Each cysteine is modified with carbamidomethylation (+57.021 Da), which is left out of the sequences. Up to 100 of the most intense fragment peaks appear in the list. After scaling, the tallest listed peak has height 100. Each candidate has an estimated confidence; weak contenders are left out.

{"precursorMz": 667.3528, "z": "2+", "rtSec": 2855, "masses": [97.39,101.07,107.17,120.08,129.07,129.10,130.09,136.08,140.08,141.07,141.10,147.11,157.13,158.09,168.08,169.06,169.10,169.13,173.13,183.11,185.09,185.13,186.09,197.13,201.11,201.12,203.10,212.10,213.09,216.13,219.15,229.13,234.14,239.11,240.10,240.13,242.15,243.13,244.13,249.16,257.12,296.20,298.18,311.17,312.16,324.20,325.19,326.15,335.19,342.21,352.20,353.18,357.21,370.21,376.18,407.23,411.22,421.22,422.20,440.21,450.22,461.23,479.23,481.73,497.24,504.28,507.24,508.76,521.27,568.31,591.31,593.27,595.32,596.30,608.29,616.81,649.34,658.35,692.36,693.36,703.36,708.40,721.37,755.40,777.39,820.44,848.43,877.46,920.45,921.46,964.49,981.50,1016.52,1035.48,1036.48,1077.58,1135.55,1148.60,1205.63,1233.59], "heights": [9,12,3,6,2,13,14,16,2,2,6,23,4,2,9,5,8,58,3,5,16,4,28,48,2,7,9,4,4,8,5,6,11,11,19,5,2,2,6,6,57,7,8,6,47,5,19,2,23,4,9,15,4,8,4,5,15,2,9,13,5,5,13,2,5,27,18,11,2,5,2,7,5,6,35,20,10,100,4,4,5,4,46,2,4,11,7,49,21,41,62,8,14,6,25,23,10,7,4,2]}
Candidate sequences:
1. QGALSGVLTGDTSK (prob. 0.99)
Mass error: +1.9 ppm
Matched intensity: 55%
Cleavages seen: 13 of 13
Organism: Porites lobata
Neutral mass: 1332.691 Da
Stretches of unproven order: none
Peak assignments:
ion	m/z
y(1)	147.11
y(2)	234.14
y(3)	335.19
y(4)	450.22
y(5)	507.24
y(6)	608.29
y(7)	721.37
y(8)	820.44
y(9)	877.46
y(10)	964.49
y(11)	1077.58
y(12)	1148.60
y(13)	1205.63
b(2)	186.09
b(3)	257.12
b(4)	370.21
y(1)-H2O	129.10
y(1)-NH3	130.09
y(2)-H2O	216.13
y(7)-H2O	703.36
b(2)-H2O	168.08
b(2)-NH3	169.06
b(3)-H2O	239.11
b(3)-NH3	240.10
b(4)-H2O	352.20
b(4)-NH3	353.18
b(5)-NH3	440.21
b(6)-NH3	497.24
b(7)-H2O	595.32
b(7)-NH3	596.30
b(8)-H2O	708.40
b(11)-H2O	981.50
a(1)	101.07
a(2)	158.09
a(3)	229.13
a(4)	342.21
precursor-H2O++	658.35
internal GA	129.07
internal AL-CO	157.13
internal LS-CO	173.13
internal LS-H2O	183.11
internal AL	185.13
internal LS	201.12
internal GAL	242.15
internal SGV	244.13
internal LSGV	357.21
Likely also present: VPVDPMTSPPYK (2+), giving b(2) 197.13, b(3) 296.20, y(3) 407.23, b(4) 411.22, y(4) 504.28, y(5) 591.31, y(6) 692.36, y(8) 920.45, y(9) 1035.48

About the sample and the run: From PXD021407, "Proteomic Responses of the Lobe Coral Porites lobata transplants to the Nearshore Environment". This one is from Porites lobata. Conditions of this sample: material: coral fragment; extract: host S9 post-mitochondrial protein fraction, tryptic digest. Enzyme: trypsin. Acquired on Q Exactive with HCD.